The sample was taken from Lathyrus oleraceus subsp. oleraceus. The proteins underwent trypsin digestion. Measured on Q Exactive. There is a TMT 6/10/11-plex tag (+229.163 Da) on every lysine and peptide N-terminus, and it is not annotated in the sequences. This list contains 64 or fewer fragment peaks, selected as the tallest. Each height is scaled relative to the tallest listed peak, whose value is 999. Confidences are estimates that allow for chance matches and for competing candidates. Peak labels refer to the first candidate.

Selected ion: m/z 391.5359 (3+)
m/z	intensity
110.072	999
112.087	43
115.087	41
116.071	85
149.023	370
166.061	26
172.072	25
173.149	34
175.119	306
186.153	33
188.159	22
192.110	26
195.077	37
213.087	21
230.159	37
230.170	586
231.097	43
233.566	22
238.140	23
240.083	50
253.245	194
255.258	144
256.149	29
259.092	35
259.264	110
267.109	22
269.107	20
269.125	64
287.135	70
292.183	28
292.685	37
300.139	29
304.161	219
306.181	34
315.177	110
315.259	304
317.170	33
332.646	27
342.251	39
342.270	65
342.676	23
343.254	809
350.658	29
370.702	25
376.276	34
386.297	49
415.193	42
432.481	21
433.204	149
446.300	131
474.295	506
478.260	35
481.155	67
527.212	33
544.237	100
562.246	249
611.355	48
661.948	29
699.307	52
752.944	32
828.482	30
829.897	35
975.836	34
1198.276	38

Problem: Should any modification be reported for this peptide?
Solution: No, none to report.

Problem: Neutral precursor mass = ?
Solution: 1171.586 Da = 3 × (m/z − 1.00728).

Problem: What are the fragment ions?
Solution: H immonium (110.072), R-NH3 immonium (112.087), y1 (175.119), tag ion (230.170), internal-EE-CO (231.097), internal-EE (259.092), internal-HE (267.109), internal-MH (269.107), y2-NH3 (287.135), y2 (304.161), b3(2+) (306.181), a1 (315.259), b1 (343.254), b4(2+) (370.702), y3-H2O (415.193), y3 (433.204), a2 (446.300), b2 (474.295), y4-H2O (544.237), y4 (562.246), b3 (611.355), y5 (699.307)

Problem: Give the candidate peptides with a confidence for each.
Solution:
1. LMHEEER: secure, 99%

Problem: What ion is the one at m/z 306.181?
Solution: Identity of m/z 306.181: b3(2+) - the first 3 residues (LMH), charge 2+.

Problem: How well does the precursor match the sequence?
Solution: The m/z calculates to 391.5359, so the error is 0.0 ppm.

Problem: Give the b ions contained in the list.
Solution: b1, b2, b3 and b4.

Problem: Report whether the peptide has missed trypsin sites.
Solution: Zero.